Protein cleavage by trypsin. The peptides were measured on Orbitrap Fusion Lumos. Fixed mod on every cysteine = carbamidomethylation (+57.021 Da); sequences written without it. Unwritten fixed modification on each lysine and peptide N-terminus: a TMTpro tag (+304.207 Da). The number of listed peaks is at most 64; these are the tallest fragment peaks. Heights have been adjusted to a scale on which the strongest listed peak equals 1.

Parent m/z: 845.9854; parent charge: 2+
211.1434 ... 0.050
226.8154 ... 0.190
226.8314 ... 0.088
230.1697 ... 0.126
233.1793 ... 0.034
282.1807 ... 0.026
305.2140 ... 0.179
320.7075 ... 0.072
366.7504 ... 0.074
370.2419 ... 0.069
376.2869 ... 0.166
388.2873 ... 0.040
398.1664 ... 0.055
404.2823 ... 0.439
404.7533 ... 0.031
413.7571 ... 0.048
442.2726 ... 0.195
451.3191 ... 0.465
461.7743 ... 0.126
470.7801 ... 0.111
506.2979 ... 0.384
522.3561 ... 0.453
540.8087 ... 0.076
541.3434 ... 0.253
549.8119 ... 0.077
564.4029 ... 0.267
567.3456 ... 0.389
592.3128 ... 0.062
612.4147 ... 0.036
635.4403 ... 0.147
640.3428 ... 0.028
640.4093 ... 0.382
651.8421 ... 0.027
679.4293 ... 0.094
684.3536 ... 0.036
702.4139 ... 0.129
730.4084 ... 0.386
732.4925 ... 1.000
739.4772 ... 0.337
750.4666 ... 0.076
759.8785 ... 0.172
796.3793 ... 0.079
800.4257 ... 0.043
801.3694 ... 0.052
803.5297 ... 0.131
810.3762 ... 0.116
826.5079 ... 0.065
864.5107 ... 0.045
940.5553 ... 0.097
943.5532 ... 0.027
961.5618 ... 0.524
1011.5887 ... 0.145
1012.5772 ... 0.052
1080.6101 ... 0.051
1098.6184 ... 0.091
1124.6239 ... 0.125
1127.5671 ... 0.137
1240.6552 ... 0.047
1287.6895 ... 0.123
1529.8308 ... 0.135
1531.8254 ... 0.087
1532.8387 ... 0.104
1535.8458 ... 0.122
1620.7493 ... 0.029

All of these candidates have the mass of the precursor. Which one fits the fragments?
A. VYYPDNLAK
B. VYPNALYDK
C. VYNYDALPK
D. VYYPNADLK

D
Matched b and y ions stand at 11 for A, 6 for B, 8 for C and 13 for D.

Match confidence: 99%
Fragment assignments:
961.5618  y6
451.3191  y1
404.2823  b1
567.3456  b2
730.4084  b3
564.4029  y2
305.2140  intact tag
376.2869  a1
1127.5671  b7
702.4139  a3
1124.6239  y7
1287.6895  y8
679.4293  y3
750.4666  y4
398.1664  PNAD internal
1240.6552  b8
864.5107  y5
943.5532  y6-18